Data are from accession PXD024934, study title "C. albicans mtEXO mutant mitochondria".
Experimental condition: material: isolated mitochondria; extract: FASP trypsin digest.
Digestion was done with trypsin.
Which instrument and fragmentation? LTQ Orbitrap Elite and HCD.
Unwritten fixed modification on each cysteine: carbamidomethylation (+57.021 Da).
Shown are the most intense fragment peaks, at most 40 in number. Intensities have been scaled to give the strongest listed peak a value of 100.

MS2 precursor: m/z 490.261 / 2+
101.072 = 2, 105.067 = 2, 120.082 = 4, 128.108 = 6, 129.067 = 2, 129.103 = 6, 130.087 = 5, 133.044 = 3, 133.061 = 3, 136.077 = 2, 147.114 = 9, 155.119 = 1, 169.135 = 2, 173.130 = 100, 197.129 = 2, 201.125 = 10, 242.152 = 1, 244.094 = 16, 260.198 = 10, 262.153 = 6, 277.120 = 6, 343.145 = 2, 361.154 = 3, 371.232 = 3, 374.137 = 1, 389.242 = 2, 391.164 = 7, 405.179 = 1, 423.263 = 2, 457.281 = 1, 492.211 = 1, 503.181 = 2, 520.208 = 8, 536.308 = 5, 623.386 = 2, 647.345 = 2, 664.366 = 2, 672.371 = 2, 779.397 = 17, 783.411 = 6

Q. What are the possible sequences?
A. {"SIDQFEIK": "very strong, 99%"}

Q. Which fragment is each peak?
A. a2 173.130, y6 779.397, int. DQ 244.094, b2 201.125, y2 260.198, y1 147.114, int. DQFE 520.208, int. DQF 391.164, int. FE 277.120, y1-18 129.103, y1-17 130.087, y4 536.308, immonium F 120.082, y3-18 371.232, y5 664.366, y3 389.242, y5-17 647.345, immonium Q 101.072, int. QFE 405.179

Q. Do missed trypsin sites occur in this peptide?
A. Missed cleavages: none.

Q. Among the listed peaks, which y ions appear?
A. y1, y2, y3, y4, y5 and y6.